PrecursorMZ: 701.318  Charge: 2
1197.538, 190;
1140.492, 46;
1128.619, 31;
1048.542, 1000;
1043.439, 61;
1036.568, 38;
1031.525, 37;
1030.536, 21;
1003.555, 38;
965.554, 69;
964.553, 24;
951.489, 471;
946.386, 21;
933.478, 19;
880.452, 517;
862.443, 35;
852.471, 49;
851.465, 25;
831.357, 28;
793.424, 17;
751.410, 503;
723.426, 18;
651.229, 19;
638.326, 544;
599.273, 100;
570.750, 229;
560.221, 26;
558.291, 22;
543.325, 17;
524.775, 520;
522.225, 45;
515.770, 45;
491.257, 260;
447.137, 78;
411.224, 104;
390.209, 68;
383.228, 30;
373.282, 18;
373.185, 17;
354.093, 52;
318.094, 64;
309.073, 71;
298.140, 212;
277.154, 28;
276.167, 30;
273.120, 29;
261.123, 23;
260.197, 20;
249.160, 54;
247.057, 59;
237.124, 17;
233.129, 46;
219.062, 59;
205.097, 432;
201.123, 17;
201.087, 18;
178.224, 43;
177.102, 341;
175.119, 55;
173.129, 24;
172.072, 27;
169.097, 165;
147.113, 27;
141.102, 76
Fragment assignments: 141.102 (internal-PA-CO), 169.097 (internal-PA), 175.119 (y1), 177.102 (a2), 201.087 (internal-AE), 205.097 (b2), 219.062 (internal-C[+45.9877]P-CO), 247.057 (internal-C[+45.9877]P), 276.167 (y2), 298.140 (internal-PAE), 318.094 (internal-C[+45.9877]PA), 354.093 (b3), 373.185 (y3-NH3), 390.209 (y3), 411.224 (internal-PAEL), 447.137 (internal-C[+45.9877]PAE), 491.257 (y4), 515.770 (y9-H2O++), 524.775 (y9++), 558.291 (internal-PAELF), 599.273 (y10++), 638.326 (y5), 651.229 (b6), 751.410 (y6), 862.443 (y7-H2O), 880.452 (y7), 933.478 (y8-H2O), 951.489 (y8), 1030.536 (y9-H2O), 1031.525 (y9-NH3), 1048.542 (y9), 1197.538 (y10)
Hits:
  GFC[+45.9877]PAELFTNTR (99%)
Modified residues: methylthio (MMTS) blocking on C3
Taxon: Mus musculus
Precursor neutral mass: 1400.621 Da
Peptide ends: one end was not made by the enzyme
Stretches of unproven order: G1-F2

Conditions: The biological source of the sample is Mus musculus. Sample conditions: strain: TSGFP trophoblast stem cell line; material: trophoblast stem cells; genotype: Tbl1x-3xFlag overexpression; treatment: PD0325901; dose: 3 µM; extract: anti-FLAG co-immunoprecipitation of nuclear extract, on-bead digest; method: Orbitrap Fusion Lumos. The digesting enzyme was trypsin. Frag. method: HCD.